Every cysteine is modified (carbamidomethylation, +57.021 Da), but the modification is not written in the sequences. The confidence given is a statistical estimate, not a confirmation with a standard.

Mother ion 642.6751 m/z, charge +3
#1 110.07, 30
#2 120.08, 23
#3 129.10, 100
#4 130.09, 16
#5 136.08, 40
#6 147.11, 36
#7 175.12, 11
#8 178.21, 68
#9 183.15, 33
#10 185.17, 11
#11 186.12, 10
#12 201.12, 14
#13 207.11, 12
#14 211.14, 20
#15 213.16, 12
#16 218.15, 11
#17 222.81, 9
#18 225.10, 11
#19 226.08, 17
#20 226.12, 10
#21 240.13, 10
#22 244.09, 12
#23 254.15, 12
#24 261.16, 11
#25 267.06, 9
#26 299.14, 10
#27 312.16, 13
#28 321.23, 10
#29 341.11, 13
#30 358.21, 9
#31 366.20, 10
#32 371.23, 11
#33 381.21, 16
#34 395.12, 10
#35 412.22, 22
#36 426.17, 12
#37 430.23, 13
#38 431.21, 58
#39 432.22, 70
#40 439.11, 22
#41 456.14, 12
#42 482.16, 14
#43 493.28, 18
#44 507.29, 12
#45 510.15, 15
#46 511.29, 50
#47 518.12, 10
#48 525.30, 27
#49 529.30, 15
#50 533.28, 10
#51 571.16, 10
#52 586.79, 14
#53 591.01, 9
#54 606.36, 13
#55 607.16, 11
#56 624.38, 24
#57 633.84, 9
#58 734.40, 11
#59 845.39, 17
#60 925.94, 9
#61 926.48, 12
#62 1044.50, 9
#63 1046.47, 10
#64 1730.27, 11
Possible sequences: unassigned
Neutral mass: 1925.003 Da

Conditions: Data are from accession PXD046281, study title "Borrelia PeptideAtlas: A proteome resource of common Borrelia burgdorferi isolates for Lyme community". Material from Borreliella burgdorferi was analysed. Experimental condition: run type: fraction series; strain: B31-5A4; extract: total proteome, high pH reversed-phase fractionation; fraction: fraction 6.